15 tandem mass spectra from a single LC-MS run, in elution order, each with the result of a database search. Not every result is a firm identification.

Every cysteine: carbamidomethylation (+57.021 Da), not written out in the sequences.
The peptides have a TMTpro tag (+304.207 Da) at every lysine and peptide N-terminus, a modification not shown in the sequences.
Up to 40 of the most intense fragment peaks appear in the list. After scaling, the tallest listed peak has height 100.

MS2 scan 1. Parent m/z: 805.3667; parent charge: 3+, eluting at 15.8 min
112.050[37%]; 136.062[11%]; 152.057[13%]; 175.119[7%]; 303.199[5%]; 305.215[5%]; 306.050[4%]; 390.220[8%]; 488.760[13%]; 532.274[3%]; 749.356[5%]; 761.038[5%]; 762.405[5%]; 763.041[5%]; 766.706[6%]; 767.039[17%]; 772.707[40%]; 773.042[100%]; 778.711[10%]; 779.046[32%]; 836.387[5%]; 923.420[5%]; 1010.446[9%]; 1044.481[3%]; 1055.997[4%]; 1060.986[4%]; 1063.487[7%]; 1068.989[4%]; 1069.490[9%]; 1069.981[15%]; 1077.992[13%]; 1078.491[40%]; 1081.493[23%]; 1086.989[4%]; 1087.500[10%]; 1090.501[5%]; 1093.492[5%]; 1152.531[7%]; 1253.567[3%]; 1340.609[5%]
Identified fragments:
175.119	y1
749.356	y8
836.387	y9
923.420	y10
1010.446	y11
1081.493	y12
1152.531	y13
1253.567	y14
1340.609	y15
390.220	b5²⁺
1063.487	y12-H2O
762.405	b5-NH3
488.760	b7-H3PO4²⁺
532.274	b8-H3PO4²⁺
772.707	precursor-H3PO4³⁺
305.215	tag ion
773.042	precursor-H3PO4³⁺ isotope
First choice: GSSSRQS(+79.97)STAASSSSSANSGAR
Reliability: favoured

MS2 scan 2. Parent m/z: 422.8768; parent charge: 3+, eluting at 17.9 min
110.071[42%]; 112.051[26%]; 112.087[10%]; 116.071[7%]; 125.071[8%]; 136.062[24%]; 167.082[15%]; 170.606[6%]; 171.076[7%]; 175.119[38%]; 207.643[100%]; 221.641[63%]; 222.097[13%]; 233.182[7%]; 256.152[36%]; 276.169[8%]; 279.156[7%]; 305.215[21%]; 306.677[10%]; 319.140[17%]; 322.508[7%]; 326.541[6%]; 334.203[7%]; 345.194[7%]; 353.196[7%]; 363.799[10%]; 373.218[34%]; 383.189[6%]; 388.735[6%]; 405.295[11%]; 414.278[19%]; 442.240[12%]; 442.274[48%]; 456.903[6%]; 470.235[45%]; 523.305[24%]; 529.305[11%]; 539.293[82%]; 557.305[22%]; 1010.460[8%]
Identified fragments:
175.119	y1
276.169	y2
373.218	y3
557.305	y5
279.156	y5²⁺
442.274	b1
221.641	b1²⁺
529.305	b2
442.240	y4-H2O
539.293	y5-H2O
256.152	b2-H2O²⁺
306.677	b3-H3PO4²⁺
414.278	a1
110.071	imm H
112.087	imm R-NH3
305.215	tag ion
First choice: HST(+79.97)PSPTR
Reliability: favoured
Runners-up: HS(+79.97)TPSPTR - outside chance; HSTPS(+79.97)PTR - outside chance
Protein: E3 SUMO-protein ligase RanBP2 (RANBP2, P49792)

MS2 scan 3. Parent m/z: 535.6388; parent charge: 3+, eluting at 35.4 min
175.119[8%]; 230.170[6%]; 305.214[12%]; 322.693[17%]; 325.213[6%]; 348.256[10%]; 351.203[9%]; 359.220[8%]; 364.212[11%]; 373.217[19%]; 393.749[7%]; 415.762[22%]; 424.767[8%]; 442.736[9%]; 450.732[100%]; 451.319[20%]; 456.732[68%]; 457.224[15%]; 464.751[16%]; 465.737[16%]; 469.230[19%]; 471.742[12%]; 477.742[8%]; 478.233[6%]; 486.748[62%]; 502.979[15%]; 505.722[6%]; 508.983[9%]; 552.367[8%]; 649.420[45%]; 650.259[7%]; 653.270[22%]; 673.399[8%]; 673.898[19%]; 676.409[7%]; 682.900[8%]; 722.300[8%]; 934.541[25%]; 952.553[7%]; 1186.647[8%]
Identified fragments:
451.319	y1
552.367	y2
649.420	y3
325.213	y3²⁺
322.693	b3-H3PO4²⁺
373.217	b4-H3PO4²⁺
502.979	precursor-H3PO4³⁺
305.214	tag ion
First choice: RNS(+79.97)TIPTK
Reliability: probable
Calculated mass: 1603.8944 Da

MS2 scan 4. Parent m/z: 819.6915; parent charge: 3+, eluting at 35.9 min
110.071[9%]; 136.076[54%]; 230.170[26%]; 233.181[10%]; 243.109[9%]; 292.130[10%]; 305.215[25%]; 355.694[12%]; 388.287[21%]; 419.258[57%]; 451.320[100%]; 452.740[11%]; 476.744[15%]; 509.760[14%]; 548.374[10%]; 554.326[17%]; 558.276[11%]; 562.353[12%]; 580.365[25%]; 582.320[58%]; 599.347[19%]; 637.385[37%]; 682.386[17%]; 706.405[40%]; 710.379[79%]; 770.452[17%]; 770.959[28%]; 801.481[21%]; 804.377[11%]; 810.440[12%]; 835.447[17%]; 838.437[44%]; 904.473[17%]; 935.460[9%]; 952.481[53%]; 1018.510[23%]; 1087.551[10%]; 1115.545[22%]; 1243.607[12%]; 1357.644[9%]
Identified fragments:
451.320	y1
580.365	y2
637.385	y3
804.377	y4
419.258	b1
582.320	b2
710.379	b3
838.437	b4
952.481	b5
1115.545	b6
1243.607	b7
1357.644	b8
562.353	y2-H2O
706.405	y4-H3PO4
835.447	y5-H3PO4
935.460	b5-NH3
554.326	a2
682.386	a3
810.440	a4
1087.551	a6
243.109	internal QN
292.130	internal YQ
136.076	imm Y
305.215	tag ion
First choice: NYQQNYQNS(+79.97)ES(+79.97)GEK
Reliability: secure
Calculated mass: 2456.0544 Da | Protein: Y-box-binding protein 1 (YBX1, P67809)

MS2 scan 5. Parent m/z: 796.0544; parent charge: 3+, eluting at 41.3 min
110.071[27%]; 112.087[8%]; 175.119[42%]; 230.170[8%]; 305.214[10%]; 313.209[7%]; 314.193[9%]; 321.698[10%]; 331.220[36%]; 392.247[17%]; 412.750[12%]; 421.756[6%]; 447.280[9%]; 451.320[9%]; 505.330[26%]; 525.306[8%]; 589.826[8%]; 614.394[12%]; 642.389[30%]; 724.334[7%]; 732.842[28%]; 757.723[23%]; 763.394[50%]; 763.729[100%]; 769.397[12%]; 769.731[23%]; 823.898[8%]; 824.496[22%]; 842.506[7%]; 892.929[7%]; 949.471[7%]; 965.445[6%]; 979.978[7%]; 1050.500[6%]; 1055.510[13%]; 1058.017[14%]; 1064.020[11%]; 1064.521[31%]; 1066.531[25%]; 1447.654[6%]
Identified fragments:
175.119	y1
331.220	y2
732.842	y12²⁺
392.247	b1
505.330	b2
642.389	b3
321.698	b3²⁺
313.209	y2-H2O
314.193	y2-NH3
965.445	y8-NH3
1447.654	y12-NH3
724.334	y12-NH3²⁺
823.898	y14-H3PO4²⁺
824.496	b5-H3PO4
412.750	b5-H3PO4²⁺
525.306	b7-H3PO4²⁺
589.826	b8-H3PO4²⁺
614.394	a3
763.394	precursor-H3PO4³⁺
110.071	imm H
112.087	imm R-NH3
305.214	tag ion
763.729	precursor-H3PO4³⁺ isotope
First choice: SLHLS(+79.97)PQEQSASYQDRR
Reliability: secure
Calculated mass: 2385.1399 Da | Protein: Kinetochore-associated protein DSN1 homolog (DSN1, Q9H410)

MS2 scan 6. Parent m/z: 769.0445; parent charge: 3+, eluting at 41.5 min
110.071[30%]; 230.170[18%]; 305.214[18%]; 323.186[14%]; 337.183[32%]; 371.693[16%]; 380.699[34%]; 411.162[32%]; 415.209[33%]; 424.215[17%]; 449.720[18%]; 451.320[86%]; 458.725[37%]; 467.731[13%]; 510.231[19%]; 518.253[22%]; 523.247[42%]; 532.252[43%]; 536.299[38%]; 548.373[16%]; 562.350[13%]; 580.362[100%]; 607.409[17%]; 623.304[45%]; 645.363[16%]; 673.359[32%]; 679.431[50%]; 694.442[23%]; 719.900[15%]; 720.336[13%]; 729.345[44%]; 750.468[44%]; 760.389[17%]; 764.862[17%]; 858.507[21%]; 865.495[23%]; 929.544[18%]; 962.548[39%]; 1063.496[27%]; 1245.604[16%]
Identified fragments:
451.320	y1
580.362	y2
679.431	y3
750.468	y4
865.495	y5
962.548	y6
536.299	b3
673.359	b4
337.183	b4²⁺
760.389	b5
380.699	b5²⁺
424.215	b6²⁺
467.731	b7²⁺
1063.496	b8
532.252	b8²⁺
562.350	y2-H2O
371.693	b5-H2O²⁺
415.209	b6-H2O²⁺
458.725	b7-H2O²⁺
523.247	b8-H2O²⁺
1245.604	b10-H3PO4
623.304	b10-H3PO4²⁺
729.345	b12-H3PO4²⁺
764.862	b13-H3PO4²⁺
645.363	a4
110.071	imm H
305.214	tag ion
First choice: SSGHSSSELS(+79.97)PDAVEK
Reliability: secure
Calculated mass: 2304.1132 Da | Protein: Serine/arginine repetitive matrix protein 2 (SRRM2, Q9UQ35)

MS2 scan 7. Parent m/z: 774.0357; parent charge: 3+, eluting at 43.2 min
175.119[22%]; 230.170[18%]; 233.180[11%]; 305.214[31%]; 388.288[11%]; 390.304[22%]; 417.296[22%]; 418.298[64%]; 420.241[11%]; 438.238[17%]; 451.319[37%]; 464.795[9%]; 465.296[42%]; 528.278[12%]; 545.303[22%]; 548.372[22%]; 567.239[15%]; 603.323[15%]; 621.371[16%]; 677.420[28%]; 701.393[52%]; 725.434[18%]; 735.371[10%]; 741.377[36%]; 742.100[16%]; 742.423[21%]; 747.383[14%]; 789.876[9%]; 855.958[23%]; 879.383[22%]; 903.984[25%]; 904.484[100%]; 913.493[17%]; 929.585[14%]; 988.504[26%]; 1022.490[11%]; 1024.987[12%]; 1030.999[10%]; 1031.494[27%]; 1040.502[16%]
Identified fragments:
175.119	y1
545.303	y5
701.393	y7
988.504	y10
528.278	y5-NH3
438.238	b6-H3PO4²⁺
789.876	b13-H3PO4²⁺
741.377	precursor-H3PO4³⁺
305.214	tag ion
First choice: GSNRSS(+79.97)LMDTADGVPVSSR
Reliability: uncertain
Runners-up: GSNRS(+79.97)SLMDTADGVPVSSR - outside chance; GS(+79.97)NRSSLMDTADGVPVSSR - outside chance
Protein: Disco-interacting protein 2 homolog B (DIP2B, Q9P265)

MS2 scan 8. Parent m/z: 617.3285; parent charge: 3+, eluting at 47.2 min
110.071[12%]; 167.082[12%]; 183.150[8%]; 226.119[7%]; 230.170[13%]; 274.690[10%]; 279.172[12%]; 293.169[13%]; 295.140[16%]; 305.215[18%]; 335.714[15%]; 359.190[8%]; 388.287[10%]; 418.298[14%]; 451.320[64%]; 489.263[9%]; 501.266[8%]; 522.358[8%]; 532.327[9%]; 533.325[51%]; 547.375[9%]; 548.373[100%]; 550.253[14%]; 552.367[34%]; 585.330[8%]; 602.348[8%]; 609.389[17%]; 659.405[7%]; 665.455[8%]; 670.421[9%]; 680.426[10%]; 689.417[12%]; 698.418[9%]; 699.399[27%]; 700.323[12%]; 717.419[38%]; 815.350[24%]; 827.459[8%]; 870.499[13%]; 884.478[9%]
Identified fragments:
451.320	y1
522.358	y2
609.389	y3
680.426	y4
700.323	b3
815.350	b4
489.263	b2-H3PO4
602.348	b3-H3PO4
305.215	tag ion
First choice: S(+79.97)DIDVNAAASAK
Reliability: probable
Calculated mass: 1848.9480 Da | Protein: CLIP-associating protein 1 (CLASP1, Q7Z460)

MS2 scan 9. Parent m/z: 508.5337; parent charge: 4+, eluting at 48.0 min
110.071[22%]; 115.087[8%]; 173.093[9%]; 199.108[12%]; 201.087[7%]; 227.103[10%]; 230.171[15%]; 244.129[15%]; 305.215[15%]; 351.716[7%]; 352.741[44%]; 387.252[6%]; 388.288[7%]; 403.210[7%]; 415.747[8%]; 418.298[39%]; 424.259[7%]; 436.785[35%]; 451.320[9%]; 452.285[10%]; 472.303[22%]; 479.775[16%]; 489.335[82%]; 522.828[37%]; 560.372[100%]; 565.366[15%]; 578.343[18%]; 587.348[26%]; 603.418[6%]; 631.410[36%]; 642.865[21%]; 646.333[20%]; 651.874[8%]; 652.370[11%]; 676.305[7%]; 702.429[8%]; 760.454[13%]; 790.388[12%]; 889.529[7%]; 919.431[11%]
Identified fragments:
451.320	y1
352.741	y3²⁺
418.298	b1
489.335	b2
560.372	b3
631.410	b4
760.454	b5
387.252	y4-H3PO4²⁺
436.785	y5-H3PO4²⁺
472.303	y6-H3PO4²⁺
522.828	y7-H3PO4²⁺
587.348	y8-H3PO4²⁺
651.874	y9-H3PO4²⁺
603.418	a4
173.093	internal TA
201.087	internal AE
305.215	tag ion
652.370	y9-H3PO4²⁺ isotope
First choice: LAAAEETAVS(+79.97)PRK
Reliability: secure
Calculated mass: 2030.1059 Da | Protein: Protein PAXX (PAXX, Q9BUH6)

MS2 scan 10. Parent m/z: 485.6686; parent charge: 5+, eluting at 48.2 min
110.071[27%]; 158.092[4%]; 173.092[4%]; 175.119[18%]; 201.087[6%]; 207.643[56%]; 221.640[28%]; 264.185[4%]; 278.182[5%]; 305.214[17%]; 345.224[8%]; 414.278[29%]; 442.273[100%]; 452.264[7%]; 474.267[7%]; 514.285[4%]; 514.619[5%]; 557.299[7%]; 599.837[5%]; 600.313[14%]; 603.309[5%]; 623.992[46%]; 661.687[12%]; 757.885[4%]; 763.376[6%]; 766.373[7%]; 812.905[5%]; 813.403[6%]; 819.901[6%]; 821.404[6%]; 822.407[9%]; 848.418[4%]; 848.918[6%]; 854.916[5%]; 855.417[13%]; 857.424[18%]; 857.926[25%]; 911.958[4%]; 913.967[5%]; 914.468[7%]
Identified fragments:
175.119	y1
345.224	y3
474.267	y4
603.309	y5
766.373	y6
599.837	y7²⁺
452.264	y8³⁺
514.285	y10³⁺
557.299	y11³⁺
600.313	y12³⁺
623.992	y13³⁺
661.687	y14³⁺
442.273	b1
221.640	b1²⁺
278.182	b2²⁺
158.092	y1-NH3
414.278	a1
173.092	internal AE-CO
201.087	internal AE
110.071	imm H
305.214	tag ion
514.619	y10³⁺ isotope
First choice: HIAEEADRKYEEVAR
Reliability: secure
Calculated mass: 2423.3054 Da

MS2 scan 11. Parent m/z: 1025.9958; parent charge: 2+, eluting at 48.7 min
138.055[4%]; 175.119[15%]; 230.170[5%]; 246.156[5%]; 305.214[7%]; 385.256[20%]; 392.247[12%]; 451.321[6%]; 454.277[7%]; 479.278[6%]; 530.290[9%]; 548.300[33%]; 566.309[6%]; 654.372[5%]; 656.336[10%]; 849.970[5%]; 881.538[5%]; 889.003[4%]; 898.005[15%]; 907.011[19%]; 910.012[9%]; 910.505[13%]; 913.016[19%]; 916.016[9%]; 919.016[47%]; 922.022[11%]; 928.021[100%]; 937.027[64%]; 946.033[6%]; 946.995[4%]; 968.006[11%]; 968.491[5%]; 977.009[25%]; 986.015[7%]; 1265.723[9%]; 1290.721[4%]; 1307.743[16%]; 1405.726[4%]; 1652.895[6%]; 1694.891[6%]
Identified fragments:
175.119	y1
385.256	y3
1405.726	y12
392.247	b1
479.278	b2
454.277	y4-H3PO4
881.538	y8-H3PO4
1307.743	y12-H3PO4
654.372	y12-H3PO4²⁺
548.300	b3-H3PO4
977.009	precursor-H3PO4²⁺
305.214	tag ion
First choice: SSS(+79.97)PVTELASRS(+79.97)PIR
Reliability: probable
Calculated mass: 2049.9822 Da | Protein: Serine/arginine repetitive matrix protein 2 (SRRM2, Q9UQ35)

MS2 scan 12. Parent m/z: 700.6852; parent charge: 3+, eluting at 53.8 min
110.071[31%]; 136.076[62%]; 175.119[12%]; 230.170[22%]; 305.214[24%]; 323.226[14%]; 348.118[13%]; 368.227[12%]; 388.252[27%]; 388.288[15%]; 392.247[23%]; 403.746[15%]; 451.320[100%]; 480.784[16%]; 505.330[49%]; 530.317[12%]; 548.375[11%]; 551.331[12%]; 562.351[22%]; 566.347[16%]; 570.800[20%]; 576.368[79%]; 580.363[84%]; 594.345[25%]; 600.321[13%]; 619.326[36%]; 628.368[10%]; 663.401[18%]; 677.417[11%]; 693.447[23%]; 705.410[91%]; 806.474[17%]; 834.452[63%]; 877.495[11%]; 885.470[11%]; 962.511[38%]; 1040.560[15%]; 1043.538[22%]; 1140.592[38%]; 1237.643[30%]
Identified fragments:
451.320	y1
580.363	y2
693.447	y3
392.247	b1
505.330	b2
576.368	b3
705.410	b4
834.452	b5
962.511	b6
562.351	y2-H2O
877.495	y5-H3PO4
1040.560	y6-H3PO4
548.375	a3
677.417	a4
136.076	imm Y
305.214	tag ion
First choice: SIAEEQYS(+79.97)DLEK
Reliability: secure
Calculated mass: 2099.0321 Da | Protein: Rho-associated protein kinase 2 (ROCK2, O75116)

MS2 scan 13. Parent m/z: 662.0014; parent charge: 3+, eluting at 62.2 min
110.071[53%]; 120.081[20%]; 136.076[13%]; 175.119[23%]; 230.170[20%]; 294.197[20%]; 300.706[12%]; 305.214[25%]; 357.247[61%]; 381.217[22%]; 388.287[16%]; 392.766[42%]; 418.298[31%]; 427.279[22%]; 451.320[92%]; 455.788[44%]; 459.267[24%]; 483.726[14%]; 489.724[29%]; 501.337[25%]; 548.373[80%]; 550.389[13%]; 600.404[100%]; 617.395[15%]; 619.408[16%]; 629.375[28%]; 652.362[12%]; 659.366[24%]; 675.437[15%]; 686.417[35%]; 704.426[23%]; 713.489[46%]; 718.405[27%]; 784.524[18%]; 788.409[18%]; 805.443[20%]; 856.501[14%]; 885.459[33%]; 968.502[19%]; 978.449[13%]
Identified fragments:
175.119	y1
659.366	y5
788.409	y6
885.459	y7
418.298	b1
718.405	b4
805.443	b5
968.502	y8-H3PO4
305.214	tag ion
First choice: LGQDSLT(+79.97)PEQVAWR
Reliability: secure
Calculated mass: 1982.9787 Da | Protein: B-cell CLL/lymphoma 9-like protein (BCL9L, Q86UU0)

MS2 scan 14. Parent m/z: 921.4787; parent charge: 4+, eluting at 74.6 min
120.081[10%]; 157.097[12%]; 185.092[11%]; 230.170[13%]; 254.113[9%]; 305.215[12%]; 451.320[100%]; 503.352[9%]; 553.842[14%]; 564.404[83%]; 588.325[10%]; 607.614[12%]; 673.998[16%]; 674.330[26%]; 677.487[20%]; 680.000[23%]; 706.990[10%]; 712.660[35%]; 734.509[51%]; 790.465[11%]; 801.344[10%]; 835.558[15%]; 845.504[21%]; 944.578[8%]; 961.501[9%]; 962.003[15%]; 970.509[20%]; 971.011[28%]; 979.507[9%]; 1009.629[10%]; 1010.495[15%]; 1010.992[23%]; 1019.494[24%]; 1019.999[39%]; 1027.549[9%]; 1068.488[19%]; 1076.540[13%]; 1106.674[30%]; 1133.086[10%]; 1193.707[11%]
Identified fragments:
451.320	y1
564.404	y2
677.487	y3
734.509	y4
835.558	y5
1009.629	y7
1106.674	y8
553.842	y8²⁺
1193.707	y9
588.325	b4²⁺
607.614	b10³⁺
1068.488	b13²⁺
712.660	b13³⁺
1019.494	b13-H3PO4²⁺
157.097	internal SP-CO
185.092	internal SP
305.215	tag ion
1019.999	b13-H3PO4²⁺ isotope
First choice: KRS(+79.97)DSS(+79.97)GGYNLSDIIQSPSSTGLLK
Reliability: outside chance
Runners-up: KRS(+79.97)DSSGGYNLS(+79.97)DIIQSPSSTGLLK - outside chance; KRS(+79.97)DS(+79.97)SGGYNLSDIIQSPSSTGLLK - outside chance; KRS(+79.97)DSSGGY(+79.97)NLSDIIQSPSSTGLLK - outside chance

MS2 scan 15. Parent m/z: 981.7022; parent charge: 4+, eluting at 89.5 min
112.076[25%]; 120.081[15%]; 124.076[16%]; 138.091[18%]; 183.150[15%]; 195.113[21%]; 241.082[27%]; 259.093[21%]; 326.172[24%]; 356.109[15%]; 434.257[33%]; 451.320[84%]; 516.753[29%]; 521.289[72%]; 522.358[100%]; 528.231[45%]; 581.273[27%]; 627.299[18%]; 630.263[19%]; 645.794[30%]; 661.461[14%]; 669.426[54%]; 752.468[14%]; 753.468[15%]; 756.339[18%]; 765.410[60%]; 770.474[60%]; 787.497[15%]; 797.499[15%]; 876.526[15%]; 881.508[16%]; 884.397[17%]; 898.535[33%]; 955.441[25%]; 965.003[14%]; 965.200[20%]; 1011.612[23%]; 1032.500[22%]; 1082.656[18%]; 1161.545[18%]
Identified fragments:
451.320	y1
522.358	y2
669.426	y3
770.474	y4
898.535	y5
1011.612	y6
1082.656	y7
434.257	b1
521.289	b2
765.410	b4
752.468	y4-H2O
881.508	y5-NH3
241.082	internal EE-H2O
259.093	internal EE
326.172	internal PLD
528.231	internal PLDSD
627.299	internal PLDSDV
120.081	imm F
First choice: ESPFS(+79.97)S(+79.97)EEEEEDVPLDSDVEQALQTFAK
Reliability: favoured
Runners-up: ESPFS(+79.97)SEEEEEDVPLDS(+79.97)DVEQALQTFAK - outside chance; ESPFSS(+79.97)EEEEEDVPLDS(+79.97)DVEQALQTFAK - outside chance
Protein: [F-actin]-monooxygenase MICAL1 (MICAL1, Q8TDZ2)

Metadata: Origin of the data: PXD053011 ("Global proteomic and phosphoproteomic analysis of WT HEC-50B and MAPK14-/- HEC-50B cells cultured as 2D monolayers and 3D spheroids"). Species of origin: Homo sapiens. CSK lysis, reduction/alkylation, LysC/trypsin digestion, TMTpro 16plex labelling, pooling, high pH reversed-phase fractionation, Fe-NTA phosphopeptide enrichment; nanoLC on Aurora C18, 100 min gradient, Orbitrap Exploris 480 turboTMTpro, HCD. Sample details: strain: HEC-50B; material: cells; time: 12 days culture; extract: phosphopeptides (Fe-NTA enrichment); mixed conditions: wild type and MAPK14 knockout, 2D monolayer and 3D spheroid; fraction: 1. The peptides result from digestion with trypsin. Instrument: Orbitrap Exploris 480 (fragmentation by HCD).